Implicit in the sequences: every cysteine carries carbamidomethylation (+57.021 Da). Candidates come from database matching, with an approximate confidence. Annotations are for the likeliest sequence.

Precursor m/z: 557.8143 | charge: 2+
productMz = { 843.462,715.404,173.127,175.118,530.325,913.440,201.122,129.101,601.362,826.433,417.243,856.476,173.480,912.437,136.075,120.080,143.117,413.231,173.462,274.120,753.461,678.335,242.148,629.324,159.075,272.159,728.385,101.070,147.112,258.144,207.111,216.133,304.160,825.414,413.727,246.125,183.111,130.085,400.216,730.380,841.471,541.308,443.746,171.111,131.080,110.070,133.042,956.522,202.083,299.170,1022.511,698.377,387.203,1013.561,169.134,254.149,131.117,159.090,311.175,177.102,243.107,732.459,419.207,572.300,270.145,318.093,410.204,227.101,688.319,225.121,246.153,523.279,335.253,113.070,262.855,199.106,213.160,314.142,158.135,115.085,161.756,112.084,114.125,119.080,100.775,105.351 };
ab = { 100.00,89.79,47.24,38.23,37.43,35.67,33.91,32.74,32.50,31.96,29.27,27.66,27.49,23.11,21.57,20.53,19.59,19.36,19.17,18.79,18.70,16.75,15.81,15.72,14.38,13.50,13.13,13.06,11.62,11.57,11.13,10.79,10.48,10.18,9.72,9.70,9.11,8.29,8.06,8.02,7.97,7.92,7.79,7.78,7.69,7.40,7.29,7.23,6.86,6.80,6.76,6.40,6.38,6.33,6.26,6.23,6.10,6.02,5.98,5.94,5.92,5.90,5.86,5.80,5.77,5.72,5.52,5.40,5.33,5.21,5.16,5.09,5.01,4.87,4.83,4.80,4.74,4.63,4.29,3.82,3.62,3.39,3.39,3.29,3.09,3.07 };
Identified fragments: y1 175.118, y2 304.160, y3 417.243, y4 530.325, y5 601.362, y6 715.404, y7 843.462, y9 1013.561, b2 159.075, b3 272.159, b4 400.216, b7 698.377, y7-17 826.433, y7-18^2 413.231, b3-18 254.149, a2 131.080, int(GIQ) 299.170, int(QNA) 314.142, imm(Q) 101.070, imm(R-17) 112.084
Candidate: TGIQNALLER
Match probability: 99%
Other contenders: none close
PTMs: none
Explained intensity: 40%
Bonds covered: 9 of 9
Observed mass: 1113.614 Da

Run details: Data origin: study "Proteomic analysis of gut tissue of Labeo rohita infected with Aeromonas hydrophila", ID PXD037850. In terms of species, the sample is from Labeo rohita. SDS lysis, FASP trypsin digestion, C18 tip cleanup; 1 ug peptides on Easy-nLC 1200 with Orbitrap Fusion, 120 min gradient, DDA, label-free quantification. Sample conditions: material: intestine tissue; treatment: vehicle (PBS injection); time: 48 hours post infection. Proteolysis: trypsin. The mass spectrometer used was Orbitrap Fusion, with HCD as the fragmentation method.